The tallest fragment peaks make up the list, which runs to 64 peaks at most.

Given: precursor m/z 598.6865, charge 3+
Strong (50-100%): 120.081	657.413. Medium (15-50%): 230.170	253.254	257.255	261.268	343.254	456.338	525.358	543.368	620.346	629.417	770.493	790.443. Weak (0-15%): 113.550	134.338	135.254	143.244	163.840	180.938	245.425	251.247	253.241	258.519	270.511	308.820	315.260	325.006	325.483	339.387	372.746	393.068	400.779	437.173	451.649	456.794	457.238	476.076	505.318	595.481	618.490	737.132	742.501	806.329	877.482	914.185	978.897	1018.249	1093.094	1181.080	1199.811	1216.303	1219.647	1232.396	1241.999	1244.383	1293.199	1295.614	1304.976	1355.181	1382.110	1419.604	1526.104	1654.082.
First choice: [TMT6plex]-LLSNLFSGLDEK[TMT6plex]
Confidence in the match: 99%
Modifications: a TMT 6/10/11-plex tag on the N-terminus and a TMT 6/10/11-plex tag on K12; Chemical formula: C76[13C]8H138N16[15N]2O24; Monoisotopic mass: 1793.0340 Da; Error: +2.0 ppm; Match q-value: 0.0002; Observed mass: 1793.038 Da
Peak labels:
mz,ion
120.081,F immonium
230.170,tag ion
315.260,a1
343.254,b1
456.338,b2
505.318,y2
525.358,b3-H2O
543.368,b3
620.346,y3
629.417,a4
657.413,b4
742.501,a5
770.493,b5
790.443,y5
877.482,y6

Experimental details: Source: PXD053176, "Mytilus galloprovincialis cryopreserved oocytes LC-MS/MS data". The sample originates from Mytilus galloprovincialis. Proteins were proteolysed with trypsin. The mass spectrometer was LTQ Orbitrap Elite.